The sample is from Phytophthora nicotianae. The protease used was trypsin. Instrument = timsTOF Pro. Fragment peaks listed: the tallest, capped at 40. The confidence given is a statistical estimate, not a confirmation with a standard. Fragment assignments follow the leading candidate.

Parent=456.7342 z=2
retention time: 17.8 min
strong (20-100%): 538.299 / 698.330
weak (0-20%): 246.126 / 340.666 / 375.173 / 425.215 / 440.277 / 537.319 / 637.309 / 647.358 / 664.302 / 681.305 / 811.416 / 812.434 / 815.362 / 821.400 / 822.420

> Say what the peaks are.
340.67 = y5-H2O++, 375.17 = b3, 425.22 = y3, 538.30 = y4, 681.31 = y5-NH3, 698.33 = y5, 811.42 = y6

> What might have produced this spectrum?
TLC[Carbamidomethyl]LSYR
Assignment confidence: very high

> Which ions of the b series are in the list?
b3.

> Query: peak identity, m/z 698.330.
The signal at m/z 698.330 is annotated y5: the last 5 residues (CLSYR), charge 1+.